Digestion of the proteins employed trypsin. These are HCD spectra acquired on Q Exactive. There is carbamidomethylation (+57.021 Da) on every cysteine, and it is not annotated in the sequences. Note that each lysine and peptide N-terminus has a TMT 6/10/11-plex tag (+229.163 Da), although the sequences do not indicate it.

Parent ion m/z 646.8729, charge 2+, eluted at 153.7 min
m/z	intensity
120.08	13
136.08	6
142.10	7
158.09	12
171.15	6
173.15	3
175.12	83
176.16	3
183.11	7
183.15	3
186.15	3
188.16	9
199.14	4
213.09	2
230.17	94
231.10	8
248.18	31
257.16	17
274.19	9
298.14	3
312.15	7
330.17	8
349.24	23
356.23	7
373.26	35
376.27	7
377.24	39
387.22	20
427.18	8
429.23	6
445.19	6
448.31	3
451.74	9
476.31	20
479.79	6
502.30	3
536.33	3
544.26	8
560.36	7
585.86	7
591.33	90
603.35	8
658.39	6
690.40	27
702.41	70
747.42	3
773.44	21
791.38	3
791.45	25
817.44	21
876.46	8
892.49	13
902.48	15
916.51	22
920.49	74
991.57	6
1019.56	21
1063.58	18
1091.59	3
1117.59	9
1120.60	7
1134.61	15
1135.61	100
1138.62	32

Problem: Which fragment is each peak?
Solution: y1 +R 175.12; y2 +V 274.19; y3 +V 373.26; y4 +E 502.30; y5 +T 603.35; y6 +V 702.41; y7 +D 817.44; y8 +V 916.51; b1 +F 377.24; b2 +V 476.31; b3 +D 591.33; b4 +V 690.40; b5 +T 791.45; b6 +E 920.49; b7 +V 1019.56; y1-NH3 158.09; y2-NH3 257.16; y3-NH3 356.23; b5-H2O 773.44; b6-H2O 902.48; a1 349.24; a2 448.31; a6 892.49; a7 991.57; VV-CO internal 171.15; VV internal 199.14; TE-H2O internal 213.09; TE internal 231.10; VTE-H2O internal 312.15; VTE internal 330.17; VTEV internal 429.23; DVTE internal 445.19; immonium F 120.08; intact tag 230.17

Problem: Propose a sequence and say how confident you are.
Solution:
1. FVDVTEVVR: high, 99%

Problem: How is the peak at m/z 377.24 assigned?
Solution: The ion at m/z 377.24 is b1, corresponding to the first residue (F), charge 1+.

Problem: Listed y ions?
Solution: y1, y2, y3, y4, y5, y6, y7 and y8.